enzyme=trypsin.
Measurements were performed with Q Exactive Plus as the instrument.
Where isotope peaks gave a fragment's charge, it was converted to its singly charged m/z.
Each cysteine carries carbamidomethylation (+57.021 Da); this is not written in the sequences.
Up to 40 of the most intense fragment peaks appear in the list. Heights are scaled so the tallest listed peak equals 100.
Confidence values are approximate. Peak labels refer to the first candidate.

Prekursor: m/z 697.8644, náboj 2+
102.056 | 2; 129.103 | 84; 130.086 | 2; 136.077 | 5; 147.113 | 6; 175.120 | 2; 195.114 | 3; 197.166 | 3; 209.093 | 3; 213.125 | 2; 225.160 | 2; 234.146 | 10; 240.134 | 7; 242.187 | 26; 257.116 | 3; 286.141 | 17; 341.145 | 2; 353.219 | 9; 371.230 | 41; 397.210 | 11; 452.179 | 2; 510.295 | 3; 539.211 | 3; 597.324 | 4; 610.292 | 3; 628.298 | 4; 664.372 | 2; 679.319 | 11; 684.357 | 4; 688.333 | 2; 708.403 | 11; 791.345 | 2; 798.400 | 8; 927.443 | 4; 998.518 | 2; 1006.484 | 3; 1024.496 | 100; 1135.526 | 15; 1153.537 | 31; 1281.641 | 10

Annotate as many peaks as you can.
immonium E 102.06, y(1)-H2O 129.10, y(1)-NH3 130.09, immonium Y 136.08, y(1) 147.11, b(2)-NH3 225.16, y(2) 234.15, b(2) 242.19, int. PEN 341.15, b(3)-H2O 353.22, b(3) 371.23, y(3) 397.21, y(4) 510.30, b(5) 597.32, int. PENSSI 628.30, y(6) 684.36, b(7) 798.40, y(8) 927.44, b(9) 998.52, y(9)-H2O 1006.48, y(9) 1024.50, y(10)-H2O 1135.53, y(10) 1153.54, y(11) 1281.64

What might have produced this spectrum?
LKEPENSSIYSK
Certainty: very high

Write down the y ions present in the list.
y1, y2, y3, y4, y6, y8, y9, y10 and y11.

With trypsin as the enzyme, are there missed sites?
Uncut after K2; total 1.

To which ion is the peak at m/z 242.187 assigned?
The peak at m/z 242.187 comes from b(2), that is, the first 2 residues (LK), charge 1+.

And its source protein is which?
Serine/threonine kinase YeaG (WP5S18C02_19360, A0A6S5JWG9), residues 373 to 384; number of other genes with the same peptide: 7.